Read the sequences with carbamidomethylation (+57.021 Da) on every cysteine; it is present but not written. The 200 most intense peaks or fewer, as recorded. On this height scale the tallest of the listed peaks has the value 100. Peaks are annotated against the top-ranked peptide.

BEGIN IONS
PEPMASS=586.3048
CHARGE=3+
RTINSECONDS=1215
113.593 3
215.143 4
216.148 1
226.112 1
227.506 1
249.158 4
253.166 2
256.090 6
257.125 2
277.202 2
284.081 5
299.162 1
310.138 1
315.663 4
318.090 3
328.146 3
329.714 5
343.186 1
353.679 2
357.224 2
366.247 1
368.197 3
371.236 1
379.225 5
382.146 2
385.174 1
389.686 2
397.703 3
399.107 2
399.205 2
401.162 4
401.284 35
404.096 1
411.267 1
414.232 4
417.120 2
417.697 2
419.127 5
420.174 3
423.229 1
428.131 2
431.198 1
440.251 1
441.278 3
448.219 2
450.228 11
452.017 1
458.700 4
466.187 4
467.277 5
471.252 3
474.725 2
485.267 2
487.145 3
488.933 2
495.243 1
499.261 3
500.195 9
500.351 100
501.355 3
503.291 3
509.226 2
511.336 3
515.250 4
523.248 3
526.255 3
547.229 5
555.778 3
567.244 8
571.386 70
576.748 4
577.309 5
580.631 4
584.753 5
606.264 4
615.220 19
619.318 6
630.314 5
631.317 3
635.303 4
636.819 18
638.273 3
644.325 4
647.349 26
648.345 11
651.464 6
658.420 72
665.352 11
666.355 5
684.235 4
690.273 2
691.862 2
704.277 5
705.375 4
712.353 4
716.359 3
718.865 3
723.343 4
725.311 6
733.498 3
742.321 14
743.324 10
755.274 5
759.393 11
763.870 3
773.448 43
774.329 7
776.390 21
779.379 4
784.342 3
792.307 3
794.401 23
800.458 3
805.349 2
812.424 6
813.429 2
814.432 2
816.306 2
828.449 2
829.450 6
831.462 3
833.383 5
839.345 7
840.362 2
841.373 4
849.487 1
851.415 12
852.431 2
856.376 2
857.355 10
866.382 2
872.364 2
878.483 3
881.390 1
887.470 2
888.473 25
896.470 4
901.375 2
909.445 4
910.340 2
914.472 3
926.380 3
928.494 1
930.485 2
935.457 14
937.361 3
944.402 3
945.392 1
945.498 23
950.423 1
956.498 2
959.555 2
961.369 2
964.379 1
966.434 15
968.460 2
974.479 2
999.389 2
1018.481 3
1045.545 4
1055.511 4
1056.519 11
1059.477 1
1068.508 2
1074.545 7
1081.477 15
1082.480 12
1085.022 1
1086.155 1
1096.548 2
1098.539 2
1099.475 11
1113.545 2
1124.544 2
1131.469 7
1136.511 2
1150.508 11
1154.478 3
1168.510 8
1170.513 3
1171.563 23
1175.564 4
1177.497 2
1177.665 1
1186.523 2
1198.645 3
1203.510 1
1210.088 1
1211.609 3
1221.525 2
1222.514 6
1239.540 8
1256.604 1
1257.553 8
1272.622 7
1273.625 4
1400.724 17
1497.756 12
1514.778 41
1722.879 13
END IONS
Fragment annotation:
a2	215.143
a2 isotope	216.148
int. PTE-H2O	310.138
int. DDS	318.090
int. PTE	328.146
y6++	329.714
b7-H2O++	397.703
y3	401.284
int. EGDD	417.120
b4	485.267
int. PTEGD	500.195
y4	500.351
y4 isotope	501.355
y5	571.386
prec-NH3+++	580.631
int. PTEGDD	615.220
y12++	636.819
y6	658.420
b6-H2O	665.352
b6-H2O isotope	666.355
y13-H2O++	691.862
y7	773.448
b7-H2O	794.401
b7	812.424
b7 isotope	813.429
b7 2nd isotope	814.432
b8-H2O	851.415
y8	888.473
y9	945.498
b9-H2O	966.434
y10-H2O	1056.519
y10	1074.545
b10-H2O	1081.477
b10-H2O isotope	1082.480
b10	1099.475
b11-H2O	1168.510
y11	1175.564
b11	1186.523
b12-H2O	1239.540
b12	1257.553
y12	1272.622
y12 isotope	1273.625
y13	1400.724
y14-NH3	1497.756
y14	1514.778
Interpretation: ELNKPTEGDDSAVLIR
Confidence: 99%
Modifications: none
Theoretical neutral mass: 1755.9003 Da
Precursor error: -4.4 ppm
Bond coverage: 12 of 15
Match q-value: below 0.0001
Source protein: Mmc1 C-terminal domain-containing protein (PDIGIT_LOCUS2692, A0A9W4U593)
Species: Periconia digitata
Stretches of unproven order: E1-L2, L14-R16

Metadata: Sample source (organism): Periconia digitata. Conditions of this sample: strain: Y3 (CNCM I-4278); material: mycelium. Cleavage enzyme: trypsin. Measurements were performed with timsTOF Pro as the instrument.